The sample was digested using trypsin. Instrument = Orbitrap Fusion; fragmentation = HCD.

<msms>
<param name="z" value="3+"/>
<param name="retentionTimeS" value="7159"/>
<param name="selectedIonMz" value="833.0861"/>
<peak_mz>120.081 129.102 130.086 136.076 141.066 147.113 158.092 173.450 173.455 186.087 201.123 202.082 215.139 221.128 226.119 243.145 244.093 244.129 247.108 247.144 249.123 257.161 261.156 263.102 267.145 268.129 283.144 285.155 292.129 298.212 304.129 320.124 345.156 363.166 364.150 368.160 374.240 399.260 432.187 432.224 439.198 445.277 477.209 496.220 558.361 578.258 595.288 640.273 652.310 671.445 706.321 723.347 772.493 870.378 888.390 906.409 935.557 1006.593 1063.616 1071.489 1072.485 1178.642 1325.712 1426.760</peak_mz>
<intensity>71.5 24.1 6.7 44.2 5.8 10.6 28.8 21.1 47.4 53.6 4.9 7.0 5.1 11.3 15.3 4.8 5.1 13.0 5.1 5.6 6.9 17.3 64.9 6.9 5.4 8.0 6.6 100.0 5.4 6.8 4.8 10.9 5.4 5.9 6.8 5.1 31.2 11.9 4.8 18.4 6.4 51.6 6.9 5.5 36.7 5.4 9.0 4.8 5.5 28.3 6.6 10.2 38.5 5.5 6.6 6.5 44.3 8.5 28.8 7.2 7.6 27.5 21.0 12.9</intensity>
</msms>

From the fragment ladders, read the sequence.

Precursor at m/z 833.0861 and 3+, hence neutral mass 2496.236 Da.

Reading from the C-terminal end, the y series starts at water plus a proton (19.018):
y1 147.113: +128.095 = K
y2 261.156: +114.043 = N
y3 374.240: +113.084 = L/I
y4 445.277: +71.037 = A
y5 558.361: +113.084 = L/I
y6 671.445: +113.084 = L/I
y7 772.493: +101.048 = T
y8 935.557: +163.064 = Y
y9 1006.593: +71.036 = A
y10 1063.616: +57.023 = G
y11 1178.642: +115.026 = D
y12 1325.712: +147.070 = F
y13 1426.760: +101.048 = T
Gap between the last y ion and the whole peptide (MH+): 1070.48 = an unread stretch

In the b series, reading runs from the N-terminus and begins at a proton (1.007):
b2 186.087: +185.080 = possibly A + N, or G + Q
b3 285.155: +99.068 = V
b4 432.224: +147.069 = F
b5 595.288: +163.064 = Y
b6 652.310: +57.022 = G
b7 723.347: +71.037 = A
b? 1071.489: +348.142 = an unread stretch

Partial sequence: (185.080 Da)VFYGA(348.142 Da)TFDGAYTLLALNK. Leu and Ile weigh the same, so both are written L.

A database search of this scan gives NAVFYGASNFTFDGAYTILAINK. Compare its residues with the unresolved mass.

Gap 185.080 -> NA (185.080)
Gap 348.142 -> SNF (348.143)
The peptide's calculated mass is 2496.233 Da.

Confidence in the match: near certain
Peaks accounted for: 120.081 F immonium; 129.102 y1-H2O; 130.086 y1-NH3; 136.076 Y immonium; 147.113 y1; 158.092 a2; 186.087 b2; 202.082 int. SN; 215.139 int. TI; 221.128 int. FT-CO; 243.145 y2-H2O; 244.093 int. DGA; 244.129 y2-NH3; 247.144 int. VF; 249.123 int. FT; 257.161 a3; 261.156 y2; 263.102 int. FD; 267.145 b3-H2O; 268.129 b3-NH3; 285.155 b3; 292.129 int. YGA; 298.212 int. ILA; 320.124 int. FDG; 345.156 int. NFT-H2O; 363.166 int. NFT; 364.150 int. TFD; 368.160 int. FYG; 374.240 y3; 399.260 int. TILA; 432.224 b4; 439.198 int. FYGA; 445.277 y4; 558.361 y5; 578.258 b5-NH3; 595.288 b5; 652.310 b6; 671.445 y6; 706.321 b7-NH3; 723.347 b7; 772.493 y7; 906.409 b9-H2O; 935.557 y8; 1006.593 y9; 1063.616 y10; 1071.489 b10; 1072.485 b10 13C; 1178.642 y11; 1325.712 y12; 1426.760 y13